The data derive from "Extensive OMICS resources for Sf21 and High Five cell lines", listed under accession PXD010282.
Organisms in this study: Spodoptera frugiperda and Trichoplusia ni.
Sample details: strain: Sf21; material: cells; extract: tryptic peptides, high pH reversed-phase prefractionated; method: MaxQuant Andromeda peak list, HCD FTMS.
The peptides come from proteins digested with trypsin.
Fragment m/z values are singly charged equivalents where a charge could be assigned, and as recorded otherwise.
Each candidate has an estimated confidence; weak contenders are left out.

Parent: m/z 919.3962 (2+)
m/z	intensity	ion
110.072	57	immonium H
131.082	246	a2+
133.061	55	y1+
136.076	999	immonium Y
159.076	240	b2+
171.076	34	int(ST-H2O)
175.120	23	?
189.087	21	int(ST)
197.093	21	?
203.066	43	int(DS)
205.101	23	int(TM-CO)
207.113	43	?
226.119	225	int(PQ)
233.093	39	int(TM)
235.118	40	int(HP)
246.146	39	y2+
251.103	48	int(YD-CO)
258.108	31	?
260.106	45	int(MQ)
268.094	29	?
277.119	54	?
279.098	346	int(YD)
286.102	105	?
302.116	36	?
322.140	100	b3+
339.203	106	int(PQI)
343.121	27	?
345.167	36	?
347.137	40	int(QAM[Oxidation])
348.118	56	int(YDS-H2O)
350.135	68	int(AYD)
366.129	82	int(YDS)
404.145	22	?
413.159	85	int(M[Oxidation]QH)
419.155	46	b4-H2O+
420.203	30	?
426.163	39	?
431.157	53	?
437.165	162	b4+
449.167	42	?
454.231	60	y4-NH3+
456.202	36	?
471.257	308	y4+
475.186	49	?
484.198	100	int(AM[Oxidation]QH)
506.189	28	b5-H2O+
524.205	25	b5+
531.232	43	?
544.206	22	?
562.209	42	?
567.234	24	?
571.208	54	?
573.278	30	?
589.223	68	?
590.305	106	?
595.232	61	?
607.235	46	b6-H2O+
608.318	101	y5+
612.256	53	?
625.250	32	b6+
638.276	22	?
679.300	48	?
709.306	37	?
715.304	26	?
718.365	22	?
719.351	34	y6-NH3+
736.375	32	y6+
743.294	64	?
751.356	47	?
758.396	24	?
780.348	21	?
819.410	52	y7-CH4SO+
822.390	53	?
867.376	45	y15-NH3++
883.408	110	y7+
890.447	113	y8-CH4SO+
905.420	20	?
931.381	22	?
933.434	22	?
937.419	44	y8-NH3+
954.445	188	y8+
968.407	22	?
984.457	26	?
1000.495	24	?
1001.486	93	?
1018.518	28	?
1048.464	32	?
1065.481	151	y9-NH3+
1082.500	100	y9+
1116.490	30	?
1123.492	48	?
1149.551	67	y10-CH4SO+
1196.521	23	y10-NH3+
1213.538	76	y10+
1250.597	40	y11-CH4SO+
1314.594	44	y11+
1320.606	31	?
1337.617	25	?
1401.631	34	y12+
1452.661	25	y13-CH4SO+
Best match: SAYDSTMQAM[Oxidation]QHPQIN (0.99)
Modified residues: oxidation on M10
Precursor error: +0.4 ppm
Share of listed intensity explained: 72%
Bond coverage: 13 of 15
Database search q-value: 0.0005
Cleavage: one end was not made by the enzyme
Residues the ladder does not order: S1-A2, P13-Q14